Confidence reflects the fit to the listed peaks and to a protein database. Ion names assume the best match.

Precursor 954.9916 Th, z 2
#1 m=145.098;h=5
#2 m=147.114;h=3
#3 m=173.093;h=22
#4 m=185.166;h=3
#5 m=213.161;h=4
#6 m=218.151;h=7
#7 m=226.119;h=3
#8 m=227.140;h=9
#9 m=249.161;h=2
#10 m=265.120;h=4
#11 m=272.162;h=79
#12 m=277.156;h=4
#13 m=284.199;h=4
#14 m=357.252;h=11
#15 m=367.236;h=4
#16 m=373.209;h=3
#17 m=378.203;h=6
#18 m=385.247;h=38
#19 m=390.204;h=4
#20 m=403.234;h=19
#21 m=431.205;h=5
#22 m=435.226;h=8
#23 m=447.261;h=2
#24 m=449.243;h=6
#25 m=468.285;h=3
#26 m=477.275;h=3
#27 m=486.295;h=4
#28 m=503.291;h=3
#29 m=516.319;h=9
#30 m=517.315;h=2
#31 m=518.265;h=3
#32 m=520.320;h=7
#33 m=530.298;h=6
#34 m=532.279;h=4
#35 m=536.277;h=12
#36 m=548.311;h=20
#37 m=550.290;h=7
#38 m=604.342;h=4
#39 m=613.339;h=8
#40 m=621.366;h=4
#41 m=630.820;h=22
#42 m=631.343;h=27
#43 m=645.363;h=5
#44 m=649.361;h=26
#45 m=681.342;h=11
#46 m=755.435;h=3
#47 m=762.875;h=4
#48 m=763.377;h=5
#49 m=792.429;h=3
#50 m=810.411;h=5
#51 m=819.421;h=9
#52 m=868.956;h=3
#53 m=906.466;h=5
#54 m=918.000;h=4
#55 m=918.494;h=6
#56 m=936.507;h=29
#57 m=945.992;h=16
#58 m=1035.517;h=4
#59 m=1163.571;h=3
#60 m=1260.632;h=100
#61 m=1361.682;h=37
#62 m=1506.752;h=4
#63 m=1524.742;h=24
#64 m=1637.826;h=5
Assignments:
| m/z | ion |
|---|---|
| 1260.632 | y11 |
| 272.162 | b3 |
| 385.247 | b4 |
| 1361.682 | y12 |
| 631.343 | b6-H2O |
| 649.361 | b6 |
| 1524.742 | y13 |
| 173.093 | b2 |
| 630.820 | y11^2 |
| 548.311 | b5 |
| 403.234 | y4 |
| 945.992 | parent-H2O^2 |
| 681.342 | y12^2 |
| 357.252 | a4 |
| 516.319 | y5 |
| 819.421 | y14^2 |
| 520.320 | a5 |
| 218.151 | y2 |
| 530.298 | b5-H2O |
| 378.203 | internal-IYT |
| 906.466 | y8 |
| 1637.826 | y14 |
| 645.363 | y6 |
| 810.411 | y14-H2O^2 |
| 145.098 | a2 |
| 763.377 | y13^2 13C |
| 1035.517 | y9 |
| 621.366 | a6 |
| 277.156 | internal-IY |
| 1506.752 | b13 |
| 367.236 | b4-H2O |
| 762.875 | y13^2 |
| 213.161 | internal-VI |
| 265.120 | internal-YT |
| 390.204 | internal-FEI |
| 284.199 | internal-AVI |
| 868.956 | y15^2 |
| 147.114 | y1 |
| 518.265 | y9^2 |
| 1163.571 | y10 |
| 477.275 | internal-VIYT |
| 792.429 | y7 |
| 185.166 | internal-VI-CO |
| 226.119 | internal-PQ |
| 249.161 | internal-IY-CO |
| 447.261 | internal-AVIY |
Top hit: TAVIYTPQENFEIGQAK, 99%
Calculated mass: 1907.9629 Da | Explained intensity: 83% | Bonds covered: 14 of 16 | Protein match: Transketolase-like protein 2 (TKTL2, Q9H0I9) | Precursor neutral mass: 1907.969 Da | Order not shown by the fragments: T1-A2, G14-Q15

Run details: This sample is of Homo sapiens origin. The fragmentation method was HCD.